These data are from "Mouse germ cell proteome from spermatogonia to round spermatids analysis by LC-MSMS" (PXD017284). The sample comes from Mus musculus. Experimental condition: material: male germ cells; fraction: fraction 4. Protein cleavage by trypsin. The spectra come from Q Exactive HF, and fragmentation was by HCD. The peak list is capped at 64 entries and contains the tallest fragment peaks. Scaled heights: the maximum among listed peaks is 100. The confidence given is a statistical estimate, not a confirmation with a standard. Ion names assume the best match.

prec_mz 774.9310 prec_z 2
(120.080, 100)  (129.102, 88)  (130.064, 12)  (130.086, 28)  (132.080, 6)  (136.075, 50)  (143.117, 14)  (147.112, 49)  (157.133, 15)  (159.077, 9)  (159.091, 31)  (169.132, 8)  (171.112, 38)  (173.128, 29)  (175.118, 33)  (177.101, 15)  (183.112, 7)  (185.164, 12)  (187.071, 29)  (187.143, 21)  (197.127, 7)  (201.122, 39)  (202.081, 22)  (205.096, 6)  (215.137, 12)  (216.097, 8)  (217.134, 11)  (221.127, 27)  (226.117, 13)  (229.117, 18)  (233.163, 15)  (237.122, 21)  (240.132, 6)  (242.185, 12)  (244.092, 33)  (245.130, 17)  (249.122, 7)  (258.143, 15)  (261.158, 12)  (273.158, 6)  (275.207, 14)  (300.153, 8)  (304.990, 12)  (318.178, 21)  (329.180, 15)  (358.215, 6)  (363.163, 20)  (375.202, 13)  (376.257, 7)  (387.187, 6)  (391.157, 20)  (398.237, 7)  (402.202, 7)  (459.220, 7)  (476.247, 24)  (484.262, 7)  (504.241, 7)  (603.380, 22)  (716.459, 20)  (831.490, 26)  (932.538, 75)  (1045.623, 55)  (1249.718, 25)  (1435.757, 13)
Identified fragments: y1+ (147.112); y2+ (275.207); y5+ (603.380); y6+ (716.459); y7+ (831.490); y8+ (932.538); y9+ (1045.623); y11+ (1249.718); b2+ (171.112); b3+ (300.153); b5+ (504.241); y1-H2O+ (129.102); y1-NH3+ (130.086); a2+ (143.117); a5+ (476.247); int GEG (244.092); int GFL (318.178); int LSQ (329.180); int GEGF (391.157); imm F (120.080)
First choice: IGEGFLTDLSQLKK, 0.99
Modified residues: none; Formula: C70H117N17O22; Calculated monoisotopic mass: 1547.8559 Da; Precursor mass error: -5.5 ppm; Explained intensity: 51%; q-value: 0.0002; Protein match: Glycogen phosphorylase, brain form (Pygb, Q8CI94); Organism: Mus musculus